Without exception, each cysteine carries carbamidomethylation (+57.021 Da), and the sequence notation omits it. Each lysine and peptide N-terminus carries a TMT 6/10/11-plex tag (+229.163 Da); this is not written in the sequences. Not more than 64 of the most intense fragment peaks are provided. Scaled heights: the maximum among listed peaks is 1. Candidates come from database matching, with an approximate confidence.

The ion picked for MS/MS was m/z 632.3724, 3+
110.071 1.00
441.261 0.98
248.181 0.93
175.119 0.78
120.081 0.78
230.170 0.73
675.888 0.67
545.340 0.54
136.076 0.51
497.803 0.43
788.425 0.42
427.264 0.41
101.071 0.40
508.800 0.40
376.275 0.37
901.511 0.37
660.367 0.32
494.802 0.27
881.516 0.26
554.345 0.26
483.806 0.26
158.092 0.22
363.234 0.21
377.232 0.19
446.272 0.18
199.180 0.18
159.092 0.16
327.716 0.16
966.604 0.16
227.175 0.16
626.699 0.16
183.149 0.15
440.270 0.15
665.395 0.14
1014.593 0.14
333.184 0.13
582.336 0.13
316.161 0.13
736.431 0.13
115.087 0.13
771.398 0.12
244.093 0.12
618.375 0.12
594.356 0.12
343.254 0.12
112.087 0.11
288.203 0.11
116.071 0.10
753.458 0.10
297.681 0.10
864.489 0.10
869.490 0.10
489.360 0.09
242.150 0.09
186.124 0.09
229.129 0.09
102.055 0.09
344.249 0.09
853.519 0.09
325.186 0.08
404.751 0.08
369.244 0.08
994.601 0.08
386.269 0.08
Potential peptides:
#1 RPQAAQILQDVLSAR - very high
PTMs: only the fixed ones
Molecular formula: C79[13C]4H144N25[15N]O24
Calculated monoisotopic mass: 1894.0951 Da
Precursor error: +0.1 ppm
Share of listed intensity explained: 57%
Bond coverage: 10 of 14
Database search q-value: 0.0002
Source protein: Cysteine--tRNA ligase, cytoplasmic (CARS1, A0A669CC93)
Neutral mass: 1894.095 Da
Identified fragments:
110.071 1.00 <?>
441.261 0.98 <b6(2+)>
248.181 0.93 <?>
175.119 0.78 <y1>
120.081 0.78 <?>
230.170 0.73 <intact tag>
675.888 0.67 <b10(2+)>
545.340 0.54 <y5>
136.076 0.51 <?>
497.803 0.43 <b7(2+)>
788.425 0.42 <y7>
427.264 0.41 <?>
101.071 0.40 <immonium Q>
508.800 0.40 <?>
376.275 0.37 <?>
901.511 0.37 <y8>
660.367 0.32 <y6>
494.802 0.27 <?>
881.516 0.26 <b6>
554.345 0.26 <b8(2+)>
483.806 0.26 <?>
158.092 0.22 <y1-NH3>
363.234 0.21 <?>
377.232 0.19 <b5(2+)>
446.272 0.18 <y4>
199.180 0.18 <IL-CO internal>
159.092 0.16 <?>
327.716 0.16 <?>
966.604 0.16 <a7>
227.175 0.16 <IL internal>
626.699 0.16 <p-NH3(3+)>
183.149 0.15 <?>
440.270 0.15 <?>
665.395 0.14 <b4-NH3>
1014.593 0.14 <y9>
333.184 0.13 <y3>
582.336 0.13 <?>
316.161 0.13 <y3-NH3>
736.431 0.13 <b5-NH3>
115.087 0.13 <?>
771.398 0.12 <y7-NH3>
244.093 0.12 <QD internal>
618.375 0.12 <b9(2+)>
594.356 0.12 <b3-NH3>
343.254 0.12 <?>
112.087 0.11 <immonium R-NH3>
288.203 0.11 <?>
116.071 0.10 <?>
753.458 0.10 <b5>
297.681 0.10 <b3-NH3(2+)>
864.489 0.10 <b6-NH3>
869.490 0.10 <?>
489.360 0.09 <?>
242.150 0.09 <QI internal>
186.124 0.09 <?>
229.129 0.09 <y2-NH3>
102.055 0.09 <?>
344.249 0.09 <?>
853.519 0.09 <a6>
325.186 0.08 <?>
404.751 0.08 <?>
369.244 0.08 <?>
994.601 0.08 <b7>
386.269 0.08 <b1>

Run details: The biological source of the sample is Oreochromis niloticus niloticus. Tissue lysis in urea/SDS, reduction, alkylation, trypsin digestion, TMT labelling, pooling, high-pH reversed-phase fractionation, then nanoLC C18 with Q Exactive MS/MS (m/z 350-1300). Sample conditions: fraction: 10. The protease used was trypsin. Acquisition details: instrument Q Exactive, fragmentation HCD.